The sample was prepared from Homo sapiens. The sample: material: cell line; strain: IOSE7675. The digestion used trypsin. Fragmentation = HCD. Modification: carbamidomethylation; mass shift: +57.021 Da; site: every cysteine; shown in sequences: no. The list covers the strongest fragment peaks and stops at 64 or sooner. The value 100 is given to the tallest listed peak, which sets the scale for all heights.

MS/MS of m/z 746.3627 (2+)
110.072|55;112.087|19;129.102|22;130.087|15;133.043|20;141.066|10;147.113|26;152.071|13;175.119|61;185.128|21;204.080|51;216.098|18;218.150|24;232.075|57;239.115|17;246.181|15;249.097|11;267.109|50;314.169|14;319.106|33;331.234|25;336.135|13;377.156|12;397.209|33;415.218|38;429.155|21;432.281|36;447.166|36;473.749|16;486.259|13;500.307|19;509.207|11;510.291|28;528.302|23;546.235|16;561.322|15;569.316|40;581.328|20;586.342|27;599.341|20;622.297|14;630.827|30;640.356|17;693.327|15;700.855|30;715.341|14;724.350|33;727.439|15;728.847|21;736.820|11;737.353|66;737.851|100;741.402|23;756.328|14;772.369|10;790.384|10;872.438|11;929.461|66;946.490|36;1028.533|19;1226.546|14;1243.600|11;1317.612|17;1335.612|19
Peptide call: CASQVGMTAPGTRR - strong
Modifications: only the fixed ones; Chemical formula: C58H102N22O20S2; Precursor mass error: +1.8 ppm; Matched intensity: 49%; Backbone bonds with an ion: 6 of 13; From protein: Calponin-2 (CNN2, Q99439); Location: 215-228
Assigned peaks:
737.851,precursor-NH3++
929.461,y9-NH3
737.353,precursor-H2O++
175.119,y1
232.075,b2
204.080,a2
569.316,y5-NH3
447.166,b4
946.490,y9
319.106,b3
630.827,y12++
586.342,y5
741.402,y7-NH3
429.155,b4-H2O
133.043,a1
112.087,imm. R-NH3
1028.533,y10-NH3
216.098,internal SQ
1317.612,b13
640.356,y6-NH3
473.749,y9++
546.235,b5
872.438,y8-NH3